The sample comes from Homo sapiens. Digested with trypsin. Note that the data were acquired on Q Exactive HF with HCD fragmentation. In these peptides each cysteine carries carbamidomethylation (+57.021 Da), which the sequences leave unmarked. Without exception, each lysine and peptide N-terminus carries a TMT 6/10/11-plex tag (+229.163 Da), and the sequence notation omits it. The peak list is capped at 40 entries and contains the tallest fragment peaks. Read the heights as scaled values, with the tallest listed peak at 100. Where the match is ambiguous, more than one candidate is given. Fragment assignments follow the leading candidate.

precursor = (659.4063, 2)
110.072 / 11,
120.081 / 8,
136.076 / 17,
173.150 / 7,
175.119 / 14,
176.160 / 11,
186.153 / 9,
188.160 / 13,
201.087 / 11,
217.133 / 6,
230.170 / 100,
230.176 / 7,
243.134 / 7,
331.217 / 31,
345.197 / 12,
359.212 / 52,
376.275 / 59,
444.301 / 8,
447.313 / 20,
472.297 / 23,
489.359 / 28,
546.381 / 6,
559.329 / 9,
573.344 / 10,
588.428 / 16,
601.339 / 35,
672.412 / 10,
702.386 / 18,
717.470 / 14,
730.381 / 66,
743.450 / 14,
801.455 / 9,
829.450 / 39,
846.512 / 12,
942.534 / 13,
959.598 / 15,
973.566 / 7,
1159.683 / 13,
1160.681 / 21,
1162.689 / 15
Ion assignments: [(230.170, "cleaved tag"), (243.134, "int LE"), (331.217, "a1"), (359.212, "b1"), (376.275, "y1"), (444.301, "a2"), (472.297, "b2"), (489.359, "y2"), (573.344, "a3"), (588.428, "y3"), (601.339, "b3"), (702.386, "a4"), (717.470, "y4"), (730.381, "b4"), (801.455, "a5"), (829.450, "b5"), (846.512, "y5"), (942.534, "b6"), (959.598, "y6")]
Candidate peptides:
1. ELEEVLK (50%)
2. ELEEVIK (50%)
The I/L forms fit the peaks equally well.
Measured neutral mass: 1316.798 Da